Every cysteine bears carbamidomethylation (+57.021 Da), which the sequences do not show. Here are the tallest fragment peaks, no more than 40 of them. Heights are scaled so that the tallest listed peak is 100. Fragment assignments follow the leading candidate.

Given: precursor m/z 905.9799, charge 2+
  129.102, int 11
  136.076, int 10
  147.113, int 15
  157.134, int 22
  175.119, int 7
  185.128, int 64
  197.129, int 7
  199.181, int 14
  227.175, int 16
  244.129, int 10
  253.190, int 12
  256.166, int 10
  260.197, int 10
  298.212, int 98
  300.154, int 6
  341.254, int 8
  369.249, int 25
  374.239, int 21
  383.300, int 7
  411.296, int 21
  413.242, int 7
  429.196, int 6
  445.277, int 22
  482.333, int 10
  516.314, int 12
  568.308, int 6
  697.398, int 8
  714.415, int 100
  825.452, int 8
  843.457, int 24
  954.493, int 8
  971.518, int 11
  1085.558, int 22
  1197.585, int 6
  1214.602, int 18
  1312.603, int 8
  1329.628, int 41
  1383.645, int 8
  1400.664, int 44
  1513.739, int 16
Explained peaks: y7 at 714.42 | b3 at 298.21 | b2 at 185.13 | y13 at 1400.66 | y12 at 1329.63 | y8 at 843.46 | a2 at 157.13 | y4 at 445.28 | y10 at 1085.56 | y3 at 374.24 | b4 at 411.30 | y11 at 1214.60 | int. II at 227.18 | y14 at 1513.74 | y1 at 147.11 | int. II-CO at 199.18 | y5 at 516.31 | y9 at 971.52 | y1-H2O at 129.10 | int. TAA at 244.13 | y2 at 260.20 | b5 at 482.33 | y12-NH3 at 1312.60 | y9-NH3 at 954.49 | y8-H2O at 825.45 | y13-NH3 at 1383.65 | a4 at 383.30 | int. ILAD at 413.24 | int. PTAANL at 568.31 | int. LAD at 300.15 | int. LADE at 429.20
Top hit: AIILADENQEPTAANLK (99%)
Monoisotopic mass: 1809.9472 Da
Explained intensity: 88%
Bonds covered: 14 of 16
Species: Giardia intestinalis
Neutral mass: 1809.945 Da
Specificity: one end was not made by the enzyme
Residues whose order the peaks leave open: A1-I2, P11-T12

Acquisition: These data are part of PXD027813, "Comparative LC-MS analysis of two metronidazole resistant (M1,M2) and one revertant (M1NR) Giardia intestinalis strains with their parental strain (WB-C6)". The sample was obtained from Giardia lamblia ATCC 50803. Conditions of this sample: material: trophozoite cells; medium: TYI-S-33; strain: WB-C6; genotype: parental, metronidazole sensitive. Digestion of the proteins employed trypsin. Acquisition details: instrument Q Exactive Plus, fragmentation HCD.